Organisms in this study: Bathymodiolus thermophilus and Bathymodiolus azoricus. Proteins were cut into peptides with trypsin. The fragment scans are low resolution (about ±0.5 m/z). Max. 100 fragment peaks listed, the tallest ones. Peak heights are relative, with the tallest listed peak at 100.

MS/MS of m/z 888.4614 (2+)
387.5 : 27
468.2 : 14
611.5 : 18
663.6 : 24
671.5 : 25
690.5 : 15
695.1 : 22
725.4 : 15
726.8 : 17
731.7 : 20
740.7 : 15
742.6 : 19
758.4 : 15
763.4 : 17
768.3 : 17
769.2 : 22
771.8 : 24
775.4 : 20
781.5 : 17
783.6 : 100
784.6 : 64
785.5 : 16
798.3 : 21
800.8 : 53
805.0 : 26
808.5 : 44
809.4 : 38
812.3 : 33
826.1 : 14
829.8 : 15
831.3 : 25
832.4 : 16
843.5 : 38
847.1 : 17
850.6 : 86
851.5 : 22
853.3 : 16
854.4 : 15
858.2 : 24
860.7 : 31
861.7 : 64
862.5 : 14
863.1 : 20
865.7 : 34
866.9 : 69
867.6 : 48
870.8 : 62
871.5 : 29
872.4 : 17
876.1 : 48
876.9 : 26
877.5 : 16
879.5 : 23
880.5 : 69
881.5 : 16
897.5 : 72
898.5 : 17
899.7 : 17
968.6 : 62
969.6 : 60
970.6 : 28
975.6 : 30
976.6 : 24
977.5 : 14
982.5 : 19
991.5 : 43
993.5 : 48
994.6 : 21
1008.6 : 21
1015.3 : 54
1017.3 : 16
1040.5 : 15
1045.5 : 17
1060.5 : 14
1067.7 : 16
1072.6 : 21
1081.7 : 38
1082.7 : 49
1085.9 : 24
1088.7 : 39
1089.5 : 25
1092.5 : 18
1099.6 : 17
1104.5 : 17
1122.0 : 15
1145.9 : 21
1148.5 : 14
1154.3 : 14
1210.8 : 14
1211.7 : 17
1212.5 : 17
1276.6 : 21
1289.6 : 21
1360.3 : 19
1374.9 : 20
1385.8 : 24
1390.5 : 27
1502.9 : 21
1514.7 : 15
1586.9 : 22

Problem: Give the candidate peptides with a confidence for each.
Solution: YEVSSEIANPDAILVR (very high)

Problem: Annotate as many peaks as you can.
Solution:
ion	m/z
y14^2	742.6
y7	783.6
y7 iso1	784.6
b7	808.5
y8	897.5
y8 iso1	898.5
y9	968.6
b9	993.5
b9 iso1	994.6
b10-H2O	1072.6
y10	1081.7
y11	1210.8
b12	1276.6
b14	1502.9

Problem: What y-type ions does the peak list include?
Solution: y7, y8, y9, y10, y11 and y14.

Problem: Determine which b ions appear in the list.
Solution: b7, b9, b12 and b14.

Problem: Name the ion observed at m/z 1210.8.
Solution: The identity of the m/z 1210.8 peak is y11: the last 11 residues (EIANPDAILVR), charge 1+.